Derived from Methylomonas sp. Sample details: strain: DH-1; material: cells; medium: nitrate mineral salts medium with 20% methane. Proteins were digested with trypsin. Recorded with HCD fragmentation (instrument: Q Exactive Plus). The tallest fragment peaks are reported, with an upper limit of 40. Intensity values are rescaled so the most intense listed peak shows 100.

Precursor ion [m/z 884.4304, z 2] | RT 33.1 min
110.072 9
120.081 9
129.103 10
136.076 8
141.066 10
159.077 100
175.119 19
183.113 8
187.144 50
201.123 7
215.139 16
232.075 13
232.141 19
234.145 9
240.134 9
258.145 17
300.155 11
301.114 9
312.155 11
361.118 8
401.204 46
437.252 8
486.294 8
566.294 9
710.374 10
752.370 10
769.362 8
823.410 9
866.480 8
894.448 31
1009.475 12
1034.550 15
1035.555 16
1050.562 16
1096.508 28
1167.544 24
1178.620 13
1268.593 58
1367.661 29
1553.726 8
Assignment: [Carbamidomethyl]-TIEVTASDAAWEVYR
Estimated confidence: more likely than not
Other possibilities: TIE[Carbamidomethyl]VTASDAAWEVYR (less likely)
The doubt is over which residue is modified.
Neutral mass: 1766.846 Da
Peak labels for the first candidate: b1 (159.08), y11 (1268.59), b3 (401.20), y7 (894.45), y12 (1367.66), y9 (1096.51), y10 (1167.54), y1 (175.12), y8 (1009.48), y5 (752.37), y4 (566.29), y6 (823.41), y3 (437.25), int(VT-H2O) (183.11), Y immonium (136.08), int(VT) (201.12)